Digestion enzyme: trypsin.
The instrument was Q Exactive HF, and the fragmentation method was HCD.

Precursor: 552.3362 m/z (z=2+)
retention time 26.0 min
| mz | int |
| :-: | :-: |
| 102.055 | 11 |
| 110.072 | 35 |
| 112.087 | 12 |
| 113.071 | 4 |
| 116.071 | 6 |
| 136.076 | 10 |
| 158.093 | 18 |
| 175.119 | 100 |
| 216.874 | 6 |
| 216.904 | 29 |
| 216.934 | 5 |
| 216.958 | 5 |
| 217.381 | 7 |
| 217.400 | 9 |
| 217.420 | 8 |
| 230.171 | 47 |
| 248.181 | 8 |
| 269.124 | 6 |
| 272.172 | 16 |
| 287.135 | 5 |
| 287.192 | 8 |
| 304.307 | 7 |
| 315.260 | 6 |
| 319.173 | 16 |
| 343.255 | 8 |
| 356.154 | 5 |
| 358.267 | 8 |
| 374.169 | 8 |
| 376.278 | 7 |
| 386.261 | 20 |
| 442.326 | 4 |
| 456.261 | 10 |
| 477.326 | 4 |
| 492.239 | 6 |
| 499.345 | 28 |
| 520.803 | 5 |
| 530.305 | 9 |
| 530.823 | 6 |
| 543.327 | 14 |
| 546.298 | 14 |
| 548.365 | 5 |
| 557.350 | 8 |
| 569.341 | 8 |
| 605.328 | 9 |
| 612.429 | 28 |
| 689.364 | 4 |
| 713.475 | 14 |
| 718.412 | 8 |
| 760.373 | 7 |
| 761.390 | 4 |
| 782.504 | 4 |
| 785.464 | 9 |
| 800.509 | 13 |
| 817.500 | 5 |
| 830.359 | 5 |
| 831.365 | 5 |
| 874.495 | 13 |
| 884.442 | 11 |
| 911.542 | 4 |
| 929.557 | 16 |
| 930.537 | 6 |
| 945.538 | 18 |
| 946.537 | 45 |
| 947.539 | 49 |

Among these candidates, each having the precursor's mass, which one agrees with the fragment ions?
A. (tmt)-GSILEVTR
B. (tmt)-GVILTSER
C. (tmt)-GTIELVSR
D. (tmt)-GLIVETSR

Answer: B
b and y ions matched to peaks: 3 for A, 11 for B, 3 for C and 5 for D.

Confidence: high, 99%
Matched peaks:
Imm-E 102.06
Imm-R-NH3 112.09
y1-NH3 158.09
y1 175.12
tag ion 230.17
y2-NH3 287.14
b1 287.19
a2 358.27
y3-NH3 374.17
b2 386.26
y4 492.24
b3 499.35
precursor-H2O 2+ 543.33
y5 605.33
b4 612.43
b5 713.48
y6 718.41
b6-H2O 782.50
b6 800.51
b7-H2O 911.54
b7 929.56